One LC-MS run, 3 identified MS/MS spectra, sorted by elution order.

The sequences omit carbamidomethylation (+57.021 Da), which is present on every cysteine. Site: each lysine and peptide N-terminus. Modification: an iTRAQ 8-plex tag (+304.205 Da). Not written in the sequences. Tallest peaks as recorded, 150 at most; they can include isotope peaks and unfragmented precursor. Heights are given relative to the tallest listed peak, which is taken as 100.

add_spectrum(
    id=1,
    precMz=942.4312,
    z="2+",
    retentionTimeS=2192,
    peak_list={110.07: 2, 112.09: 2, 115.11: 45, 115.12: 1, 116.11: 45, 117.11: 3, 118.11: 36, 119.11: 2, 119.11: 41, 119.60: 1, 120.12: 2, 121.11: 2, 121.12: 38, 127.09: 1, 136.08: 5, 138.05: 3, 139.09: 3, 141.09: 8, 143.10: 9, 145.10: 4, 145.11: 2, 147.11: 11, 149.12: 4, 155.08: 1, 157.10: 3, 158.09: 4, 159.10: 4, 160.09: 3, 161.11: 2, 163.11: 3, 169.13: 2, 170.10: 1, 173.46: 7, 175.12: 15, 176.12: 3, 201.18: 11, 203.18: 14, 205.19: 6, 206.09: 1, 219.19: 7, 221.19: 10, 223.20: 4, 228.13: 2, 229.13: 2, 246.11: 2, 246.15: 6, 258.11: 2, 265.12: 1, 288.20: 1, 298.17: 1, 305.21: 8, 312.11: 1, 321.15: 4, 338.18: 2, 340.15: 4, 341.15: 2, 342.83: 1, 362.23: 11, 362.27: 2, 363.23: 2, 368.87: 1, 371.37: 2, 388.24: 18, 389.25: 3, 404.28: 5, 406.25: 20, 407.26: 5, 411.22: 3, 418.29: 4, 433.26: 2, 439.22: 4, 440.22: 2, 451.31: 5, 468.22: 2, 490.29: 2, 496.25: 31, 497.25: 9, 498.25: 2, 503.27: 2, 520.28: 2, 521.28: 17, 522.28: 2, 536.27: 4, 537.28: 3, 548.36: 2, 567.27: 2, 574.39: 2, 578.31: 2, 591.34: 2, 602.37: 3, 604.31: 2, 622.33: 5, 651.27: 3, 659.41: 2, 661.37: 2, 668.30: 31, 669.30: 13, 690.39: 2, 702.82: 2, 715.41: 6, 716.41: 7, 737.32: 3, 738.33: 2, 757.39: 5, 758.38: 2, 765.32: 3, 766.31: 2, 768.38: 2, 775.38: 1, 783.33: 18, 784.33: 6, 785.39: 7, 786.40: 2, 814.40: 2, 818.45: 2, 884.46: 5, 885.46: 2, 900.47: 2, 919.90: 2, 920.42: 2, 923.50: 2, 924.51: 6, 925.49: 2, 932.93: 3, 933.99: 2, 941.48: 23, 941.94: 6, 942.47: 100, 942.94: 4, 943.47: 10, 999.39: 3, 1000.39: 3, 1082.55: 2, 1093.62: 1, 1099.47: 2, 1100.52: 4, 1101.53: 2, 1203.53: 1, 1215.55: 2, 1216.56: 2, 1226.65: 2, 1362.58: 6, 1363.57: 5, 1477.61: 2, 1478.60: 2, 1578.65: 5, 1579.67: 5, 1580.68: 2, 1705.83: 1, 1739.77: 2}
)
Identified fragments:
  112.09 immonium R-NH3
  115.11 tag reporter
  115.12 tag reporter
  116.11 tag reporter
  117.11 tag reporter
  118.11 tag reporter
  119.11 tag reporter
  119.11 tag reporter
  120.12 tag reporter
  121.11 tag reporter
  121.12 tag reporter
  136.08 immonium Y
  158.09 y1-NH3
  175.12 y1
  176.12 y1 isotope
  305.21 cleaved tag
  321.15 y2-NH3
  338.18 y2
  406.25 b1
  407.26 b1 isotope
  496.25 y4
  497.25 y4 isotope
  498.25 y4 2nd isotope
  503.27 b2-H2O
  521.28 b2
  604.31 b3-H2O
  622.33 b3
  651.27 y6-NH3
  668.30 y6
  669.30 y6 isotope
  765.32 y7-H2O
  766.31 y7-NH3
  783.33 y7
  784.33 y7 isotope
  785.39 b4
  786.40 b4 isotope
  884.46 b5
  885.46 b5 isotope
  932.93 p-H2O^2
  999.39 y9
  1000.39 y9 isotope
  1100.52 b7
  1215.55 b8
  1362.58 y12
  1477.61 y13
  1478.60 y13 isotope
Leading candidate: TDTYVTDN[+0.9840]GDGTYR as its M+1 isotope
P(correct): 0.90

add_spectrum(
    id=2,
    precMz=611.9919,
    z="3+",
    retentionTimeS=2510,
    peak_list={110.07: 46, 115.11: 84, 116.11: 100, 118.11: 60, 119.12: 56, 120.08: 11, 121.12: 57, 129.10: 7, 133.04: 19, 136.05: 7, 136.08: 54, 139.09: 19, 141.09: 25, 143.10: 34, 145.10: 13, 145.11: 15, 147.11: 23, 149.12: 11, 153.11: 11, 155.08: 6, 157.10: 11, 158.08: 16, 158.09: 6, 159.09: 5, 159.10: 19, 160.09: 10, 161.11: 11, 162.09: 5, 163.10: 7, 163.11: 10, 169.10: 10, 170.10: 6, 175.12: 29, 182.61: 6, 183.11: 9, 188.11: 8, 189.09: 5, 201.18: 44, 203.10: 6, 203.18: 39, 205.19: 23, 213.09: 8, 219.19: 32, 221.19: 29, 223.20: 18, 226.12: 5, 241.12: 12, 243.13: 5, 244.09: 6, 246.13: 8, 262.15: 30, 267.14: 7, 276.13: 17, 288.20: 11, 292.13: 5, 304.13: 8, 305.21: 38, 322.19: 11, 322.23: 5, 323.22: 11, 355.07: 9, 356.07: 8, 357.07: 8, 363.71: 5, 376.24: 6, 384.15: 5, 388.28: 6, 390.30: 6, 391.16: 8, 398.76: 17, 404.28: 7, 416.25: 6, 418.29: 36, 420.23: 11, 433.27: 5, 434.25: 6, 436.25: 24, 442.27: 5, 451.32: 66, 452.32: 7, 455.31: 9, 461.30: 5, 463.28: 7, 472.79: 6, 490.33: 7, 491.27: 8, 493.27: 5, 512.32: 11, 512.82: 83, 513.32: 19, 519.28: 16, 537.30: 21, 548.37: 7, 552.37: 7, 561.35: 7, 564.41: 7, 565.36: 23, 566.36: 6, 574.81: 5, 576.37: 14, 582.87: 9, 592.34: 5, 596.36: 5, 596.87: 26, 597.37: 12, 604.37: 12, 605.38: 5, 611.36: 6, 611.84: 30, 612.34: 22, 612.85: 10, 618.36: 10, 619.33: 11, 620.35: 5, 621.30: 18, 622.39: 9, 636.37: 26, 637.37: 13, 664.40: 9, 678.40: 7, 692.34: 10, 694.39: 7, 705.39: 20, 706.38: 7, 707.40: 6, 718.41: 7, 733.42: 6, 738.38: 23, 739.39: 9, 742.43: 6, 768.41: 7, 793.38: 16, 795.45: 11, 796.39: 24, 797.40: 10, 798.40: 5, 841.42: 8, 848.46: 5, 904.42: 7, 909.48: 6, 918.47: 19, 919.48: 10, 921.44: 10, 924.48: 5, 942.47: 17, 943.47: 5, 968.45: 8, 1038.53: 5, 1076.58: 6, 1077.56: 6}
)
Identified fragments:
  115.11 tag reporter
  116.11 tag reporter
  118.11 tag reporter
  119.12 tag reporter
  121.12 tag reporter
  133.04 immonium C(cam)
  436.25 b1
  451.32 y1
  452.32 y1 isotope
  537.30 b2
  565.36 y2
  566.36 y2 isotope
  618.36 b3-H2O
  636.37 b3
  637.37 b3 isotope
  795.45 y4
  796.39 b4
  797.40 b4 isotope
  798.40 b4 2nd isotope
  909.48 b5
  924.48 y5
Leading candidate: MTVCLETENK as its M+1 isotope
P(correct): 0.90

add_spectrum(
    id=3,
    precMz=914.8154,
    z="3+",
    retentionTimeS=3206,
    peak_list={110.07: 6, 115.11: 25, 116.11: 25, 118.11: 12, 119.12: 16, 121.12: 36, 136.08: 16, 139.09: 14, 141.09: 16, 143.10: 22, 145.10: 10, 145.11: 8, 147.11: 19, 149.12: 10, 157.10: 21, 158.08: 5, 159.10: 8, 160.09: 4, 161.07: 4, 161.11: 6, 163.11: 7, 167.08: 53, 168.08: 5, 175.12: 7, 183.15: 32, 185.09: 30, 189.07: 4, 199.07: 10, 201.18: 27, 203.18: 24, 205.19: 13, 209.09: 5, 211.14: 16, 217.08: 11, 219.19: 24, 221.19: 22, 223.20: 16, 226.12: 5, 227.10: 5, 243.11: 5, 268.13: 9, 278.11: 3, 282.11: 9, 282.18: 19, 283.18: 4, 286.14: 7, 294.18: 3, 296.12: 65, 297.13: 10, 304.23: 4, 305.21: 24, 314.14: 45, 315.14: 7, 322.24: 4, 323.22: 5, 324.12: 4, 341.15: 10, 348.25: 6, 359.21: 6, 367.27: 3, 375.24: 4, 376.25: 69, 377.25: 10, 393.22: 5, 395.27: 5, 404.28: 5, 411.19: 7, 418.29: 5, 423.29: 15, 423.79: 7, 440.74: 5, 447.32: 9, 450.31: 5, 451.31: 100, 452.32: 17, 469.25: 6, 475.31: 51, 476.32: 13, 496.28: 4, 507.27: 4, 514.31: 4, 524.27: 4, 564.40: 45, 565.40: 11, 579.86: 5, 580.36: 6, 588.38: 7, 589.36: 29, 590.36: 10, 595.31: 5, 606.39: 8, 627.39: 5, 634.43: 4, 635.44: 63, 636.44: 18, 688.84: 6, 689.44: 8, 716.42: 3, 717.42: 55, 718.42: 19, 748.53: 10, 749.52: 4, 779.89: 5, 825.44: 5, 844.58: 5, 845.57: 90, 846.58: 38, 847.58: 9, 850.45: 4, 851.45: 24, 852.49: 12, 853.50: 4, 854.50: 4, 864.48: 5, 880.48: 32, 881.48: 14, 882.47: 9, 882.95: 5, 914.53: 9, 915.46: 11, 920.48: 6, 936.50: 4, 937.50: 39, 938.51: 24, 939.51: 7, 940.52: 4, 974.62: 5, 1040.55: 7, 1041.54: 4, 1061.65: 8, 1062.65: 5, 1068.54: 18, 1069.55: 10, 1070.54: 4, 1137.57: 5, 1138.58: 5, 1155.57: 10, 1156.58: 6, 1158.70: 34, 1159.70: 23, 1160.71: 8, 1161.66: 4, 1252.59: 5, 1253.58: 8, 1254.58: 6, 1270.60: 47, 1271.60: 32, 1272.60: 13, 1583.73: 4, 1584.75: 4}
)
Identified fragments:
  115.11 tag reporter
  116.11 tag reporter
  118.11 tag reporter
  119.12 tag reporter
  121.12 tag reporter
  136.08 immonium Y
  157.10 PS-CO internal
  161.07 GM-CO internal
  167.08 PS-H2O internal
  168.08 PS-H2O internal isotope
  183.15 PI-CO internal
  185.09 PS internal
  189.07 GM internal
  199.07 SE-H2O internal
  209.09 EP-H2O internal
  211.14 PI internal
  217.08 SE internal
  227.10 EP internal
  243.11 NQ internal
  282.18 PIA internal
  283.18 PIA internal isotope
  296.12 PSE-H2O internal
  297.13 PSE-H2O internal isotope
  314.14 PSE internal
  315.14 PSE internal isotope
  348.25 a1
  376.25 b1
  377.25 b1 isotope
  395.27 PIAL internal
  423.29 y5^2
  423.79 y5^2 isotope
  447.32 a2
  451.31 y1
  452.32 y1 isotope
  475.31 b2
  476.32 b2 isotope
  524.27 PSEPI internal
  564.40 y2
  565.40 y2 isotope
  579.86 y8^2
  580.36 y8^2 isotope
  589.36 b3
  590.36 b3 isotope
  595.31 PSEPIA internal
  635.44 y3
  636.44 y3 isotope
  717.42 b4
  718.42 b4 isotope
  748.53 y4
  845.57 y5
  846.58 y5 isotope
  847.58 y5 2nd isotope
  852.49 a5
  853.50 a5 isotope
  854.50 a5 2nd isotope
  880.48 b5
  881.48 b5 isotope
  920.48 b6-NH3
  937.50 b6
  938.51 b6 isotope
  939.51 b6 2nd isotope
  940.52 b6 3rd isotope
  974.62 y6
  1040.55 a7
  1041.54 a7 isotope
  1061.65 y7
  1062.65 y7 isotope
  1068.54 b7
  1069.55 b7 isotope
  1070.54 b7 2nd isotope
  1137.57 b8-H2O
  1138.58 b8-H2O isotope
  1155.57 b8
  1156.58 b8 isotope
  1158.70 y8
  1159.70 y8 isotope
  1160.71 y8 2nd isotope
  1252.59 b9-H2O
  1253.58 b9-NH3
  1254.58 b9-NH3 isotope
  1270.60 b9
  1271.60 b9 isotope
  1272.60 b9 2nd isotope
  1583.73 b12
Leading candidate: AVNQYGMSDPSEPSEPIALK as its M+1 isotope
P(correct): 0.99

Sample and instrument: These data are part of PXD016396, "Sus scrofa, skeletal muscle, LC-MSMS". Species: Sus scrofa domesticus. Experimental condition: run type: fraction series; strain: Duroc x Landrace x Large White crossbred; material: longissimus dorsi skeletal muscle; multiplexed diets: control (1.31% lysine), lysine deficiency (0.83% lysine), lysine rescue, pooled reference; fraction: 10. Digested with trypsin. The instrument was Orbitrap Fusion, and the fragmentation method was HCD.